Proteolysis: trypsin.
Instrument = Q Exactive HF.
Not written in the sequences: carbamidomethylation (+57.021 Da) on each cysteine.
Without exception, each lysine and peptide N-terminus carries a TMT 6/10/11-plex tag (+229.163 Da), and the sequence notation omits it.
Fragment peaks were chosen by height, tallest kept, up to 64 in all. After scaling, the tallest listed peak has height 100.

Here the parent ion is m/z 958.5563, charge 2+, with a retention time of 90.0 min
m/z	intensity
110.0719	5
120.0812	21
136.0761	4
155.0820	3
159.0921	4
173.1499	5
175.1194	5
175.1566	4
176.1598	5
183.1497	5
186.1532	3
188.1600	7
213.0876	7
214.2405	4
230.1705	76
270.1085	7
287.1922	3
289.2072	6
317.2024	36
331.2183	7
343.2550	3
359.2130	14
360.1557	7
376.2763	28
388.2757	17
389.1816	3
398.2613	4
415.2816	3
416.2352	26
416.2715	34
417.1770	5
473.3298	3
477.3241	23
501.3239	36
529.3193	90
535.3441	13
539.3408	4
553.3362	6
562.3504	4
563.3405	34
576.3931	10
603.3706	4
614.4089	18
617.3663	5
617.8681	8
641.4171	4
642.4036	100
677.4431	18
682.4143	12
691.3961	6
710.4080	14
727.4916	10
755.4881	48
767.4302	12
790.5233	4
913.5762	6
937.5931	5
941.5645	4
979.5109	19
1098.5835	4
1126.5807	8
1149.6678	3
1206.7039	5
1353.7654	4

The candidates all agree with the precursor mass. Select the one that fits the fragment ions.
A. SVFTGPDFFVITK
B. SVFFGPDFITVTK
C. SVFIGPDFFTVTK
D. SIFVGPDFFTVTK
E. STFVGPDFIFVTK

Option B: SVFFGPDFITVTK. In terms of matched b and y ions, the counts are 6 for A, 16 for B, 8 for C, 5 for D and 4 for E.

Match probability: 99%
Ions assigned: 230.1705 = intact tag; 317.2024 = b1; 563.3405 = b3; 416.2715 = b2; 376.2763 = y1; 477.3241 = y2; 120.0812 = Imm-F; 979.5109 = b7; 677.4431 = y4; 388.2757 = a2; 710.4080 = b4; 535.3441 = a3; 682.4143 = a4; 767.4302 = b5; 576.3931 = y3; 1126.5807 = b8; 270.1085 = int GPD; 360.1557 = int PDF; 289.2072 = a1; 417.1770 = int FGPD; 937.5931 = y6; 1206.7039 = y9; 1098.5835 = a8; 398.2613 = b2-H2O; 1353.7654 = y10; 790.5233 = y5; 1149.6678 = y8